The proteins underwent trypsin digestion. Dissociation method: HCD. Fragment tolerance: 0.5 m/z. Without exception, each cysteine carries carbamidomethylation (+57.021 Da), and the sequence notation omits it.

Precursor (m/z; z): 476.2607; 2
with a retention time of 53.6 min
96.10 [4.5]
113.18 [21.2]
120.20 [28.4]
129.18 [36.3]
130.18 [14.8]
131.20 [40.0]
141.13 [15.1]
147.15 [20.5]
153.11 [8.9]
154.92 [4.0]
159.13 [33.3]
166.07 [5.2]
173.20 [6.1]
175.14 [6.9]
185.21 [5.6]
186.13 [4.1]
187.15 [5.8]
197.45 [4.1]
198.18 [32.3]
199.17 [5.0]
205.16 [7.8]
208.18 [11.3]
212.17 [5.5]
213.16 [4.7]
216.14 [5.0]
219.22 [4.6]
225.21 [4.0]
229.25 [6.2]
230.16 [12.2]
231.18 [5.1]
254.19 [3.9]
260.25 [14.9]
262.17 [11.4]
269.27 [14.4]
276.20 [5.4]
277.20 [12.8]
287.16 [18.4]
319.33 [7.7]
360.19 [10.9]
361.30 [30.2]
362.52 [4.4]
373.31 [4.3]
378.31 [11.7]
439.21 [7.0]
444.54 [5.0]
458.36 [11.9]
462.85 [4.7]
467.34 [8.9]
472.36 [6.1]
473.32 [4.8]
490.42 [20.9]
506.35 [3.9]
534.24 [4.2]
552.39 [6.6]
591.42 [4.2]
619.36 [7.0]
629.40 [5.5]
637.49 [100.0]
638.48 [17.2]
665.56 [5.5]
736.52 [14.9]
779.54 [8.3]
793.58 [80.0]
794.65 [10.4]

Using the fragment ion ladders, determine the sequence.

The precursor at m/z 476.2607 with charge 2+ has a neutral mass of 950.507 Da.

From a start of water plus a proton (19.018), the y ions read from the C-terminal end:
y1 147.15: +128.13 = K/Q
y2 260.25: +113.10 = L/I
y3 361.30: +101.05 = T
y4 490.42: +129.12 = E
y5 637.49: +147.07 = F
y6 736.52: +99.03 = V
y7 793.58: +57.06 = G
From the last y ion up to MH+: 157.93 = a mass that would fit A + S, or G + T

Starting from a proton (1.007), the b series reads from the N-terminus:
b2 159.13: +158.12 = a mass that would fit A + S, or G + T
b3 216.14: +57.01 = G
b? 591.42: +375.28 = a gap (residues unknown)
Remaining mass between the last b ion and MH+ - H2O: 342.08 = a mass that would fit R + W

Partial sequence: <158.12>GVFETL(K/Q). Mass does not tell L from I, so L stands for either.

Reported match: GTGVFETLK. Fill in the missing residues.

GT weighs 158.069, for the gap of 158.12.
Whole peptide: calculated 950.507 Da, measured 950.507.

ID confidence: 99%
Fragment matches:
imm F 120.20
y1-H2O 129.18
a2 131.20
b2-H2O 141.13
y1 147.15
b2 159.13
b3-H2O 198.18
b3 216.14
y2 260.25
y5++ 319.33
y3 361.30
precursor-H2O++ 467.34
y4-H2O 472.36
y4 490.42
b6 591.42
y5-H2O 619.36
y5 637.49
y5 13C 638.48
y6 736.52
y7 793.58
y7 13C 794.65